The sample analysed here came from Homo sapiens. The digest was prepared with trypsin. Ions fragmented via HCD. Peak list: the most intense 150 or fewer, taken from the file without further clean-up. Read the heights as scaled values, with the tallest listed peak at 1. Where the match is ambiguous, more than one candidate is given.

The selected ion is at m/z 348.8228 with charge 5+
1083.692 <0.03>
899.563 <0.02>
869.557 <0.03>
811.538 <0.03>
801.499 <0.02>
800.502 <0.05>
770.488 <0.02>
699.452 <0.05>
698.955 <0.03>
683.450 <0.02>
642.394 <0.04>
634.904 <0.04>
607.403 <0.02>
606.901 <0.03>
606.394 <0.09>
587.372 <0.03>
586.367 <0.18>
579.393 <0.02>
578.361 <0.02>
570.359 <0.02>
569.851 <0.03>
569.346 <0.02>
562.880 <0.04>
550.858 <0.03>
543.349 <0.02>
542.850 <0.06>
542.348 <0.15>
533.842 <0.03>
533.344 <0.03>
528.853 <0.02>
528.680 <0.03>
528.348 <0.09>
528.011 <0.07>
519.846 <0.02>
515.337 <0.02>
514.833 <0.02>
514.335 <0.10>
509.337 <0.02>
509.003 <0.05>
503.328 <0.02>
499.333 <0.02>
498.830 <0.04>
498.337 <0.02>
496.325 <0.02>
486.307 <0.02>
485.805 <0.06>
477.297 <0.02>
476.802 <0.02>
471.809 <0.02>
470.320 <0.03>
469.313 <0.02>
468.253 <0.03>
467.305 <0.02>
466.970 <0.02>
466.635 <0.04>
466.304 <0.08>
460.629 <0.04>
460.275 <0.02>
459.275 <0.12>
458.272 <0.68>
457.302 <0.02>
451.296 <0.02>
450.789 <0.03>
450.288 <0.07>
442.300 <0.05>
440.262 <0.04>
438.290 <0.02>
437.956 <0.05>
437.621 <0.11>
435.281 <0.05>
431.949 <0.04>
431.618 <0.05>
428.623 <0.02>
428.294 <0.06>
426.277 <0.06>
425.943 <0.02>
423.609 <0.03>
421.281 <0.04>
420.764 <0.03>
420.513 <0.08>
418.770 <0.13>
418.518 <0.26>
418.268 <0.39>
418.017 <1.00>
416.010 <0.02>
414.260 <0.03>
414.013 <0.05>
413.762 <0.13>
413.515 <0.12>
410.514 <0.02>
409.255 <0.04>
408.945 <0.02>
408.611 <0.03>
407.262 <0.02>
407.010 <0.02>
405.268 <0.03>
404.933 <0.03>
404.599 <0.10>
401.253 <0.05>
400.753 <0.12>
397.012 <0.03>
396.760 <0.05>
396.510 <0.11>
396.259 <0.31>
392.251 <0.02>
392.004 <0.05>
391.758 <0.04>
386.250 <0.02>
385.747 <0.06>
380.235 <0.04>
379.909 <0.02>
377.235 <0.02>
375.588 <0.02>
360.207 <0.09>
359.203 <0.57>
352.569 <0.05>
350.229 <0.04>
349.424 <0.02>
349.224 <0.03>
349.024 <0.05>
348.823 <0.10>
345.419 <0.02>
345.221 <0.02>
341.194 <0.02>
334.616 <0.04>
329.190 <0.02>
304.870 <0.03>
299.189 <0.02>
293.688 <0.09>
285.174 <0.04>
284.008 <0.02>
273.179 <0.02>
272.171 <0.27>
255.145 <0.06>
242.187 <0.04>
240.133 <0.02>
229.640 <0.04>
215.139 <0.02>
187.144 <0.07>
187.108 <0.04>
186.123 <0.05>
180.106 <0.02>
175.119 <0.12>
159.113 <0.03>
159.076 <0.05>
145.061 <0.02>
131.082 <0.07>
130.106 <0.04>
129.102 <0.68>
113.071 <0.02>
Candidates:
* ASGKKLQKVTLKVSPR: firm, 99%
Modifications: none | Precursor error: -0.3 ppm | Explained intensity: 39% | Bond coverage: 15 of 15 | Measured neutral mass: 1739.078 Da | Residues the ladder does not order: none
Peak labels: y4 = 458.27, y3 = 359.20, y2 = 272.17, y5 = 586.37, y1 = 175.12, y4 13C = 459.28, y7^2 = 400.75, y9^2 = 514.34, parent^5 = 348.82, y14^3 13C = 528.35, y5^2 = 293.69, y3 13C = 360.21, y12^3 = 466.30, y8^2 = 450.29, y14^3 = 528.01, a2 = 131.08, y2-17 = 255.15, int. SGKK = 401.25, y13^3 = 509.00, y6 = 699.45, y7 = 800.50, b2 = 159.08, int. KVTL = 442.30, parent^5 13C = 349.02, y4^2 = 229.64, y15^5 = 334.62, y12^3 13C = 466.64, y5-17^2 = 285.17, y11^2 = 634.90, y4-18 = 440.26, y12^2 = 698.96, y5 13C = 587.37, parent^5 13C2 = 349.22, y11^3 = 423.61, y8^2 13C = 450.79, y14^3 13C2 = 528.68, y10-17^2 = 569.85, y5-17 = 569.35, y9^2 13C = 514.83, y4 13C2 = 460.28, y12^3 13C2 = 466.97, y8 = 899.56, y10^2 = 578.36, parent^5 13C3 = 349.42, y13^3 13C = 509.34, int. LQKV = 469.31, int. KKLQ = 498.34, parent-18^5 = 345.22, y12^3 13C3 = 467.31, y7 13C = 801.50, parent-17^5 = 345.42, y9^2 13C2 = 515.34, y3^2 = 180.11, y3-18 = 341.19